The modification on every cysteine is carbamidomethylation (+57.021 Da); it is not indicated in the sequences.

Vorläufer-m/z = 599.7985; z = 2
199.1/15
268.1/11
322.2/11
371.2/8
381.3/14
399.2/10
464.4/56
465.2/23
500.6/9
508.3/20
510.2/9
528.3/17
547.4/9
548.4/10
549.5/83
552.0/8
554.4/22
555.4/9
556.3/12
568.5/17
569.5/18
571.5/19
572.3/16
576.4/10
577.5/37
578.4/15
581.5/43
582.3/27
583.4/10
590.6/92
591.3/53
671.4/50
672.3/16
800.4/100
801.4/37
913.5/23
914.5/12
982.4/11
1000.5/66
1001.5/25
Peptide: PTSIEYWFR (99%)
Modifications: none; Molecular formula: C58H79N13O15; Theoretical neutral mass: 1197.5819 Da; Mass error: +0.5 ppm; Matched intensity: 51%; Cleavages seen: 6 of 8; Cleavage: one end was not made by the enzyme
Annotated peaks: 199.1 -> b2 | 268.1 -> b3-18 | 322.2 -> y2 | 371.2 -> a4 | 381.3 -> b4-18 | 399.2 -> b4 | 508.3 -> y3 | 510.2 -> b5-18 | 528.3 -> b5 | 590.6 -> p-18^2+ | 671.4 -> y4 | 672.3 -> y4 M+1 | 800.4 -> y5 | 801.4 -> y5 M+1 | 913.5 -> y6 | 914.5 -> y6 M+1 | 1000.5 -> y7 | 1001.5 -> y7 M+1

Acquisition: The sample: run type: standard; material: synthetic tryptic peptide pool. Run on Orbitrap Fusion ETD, fragmented with CID. Fragment tolerance: 0.5 m/z. Origin: chemical peptide synthesis.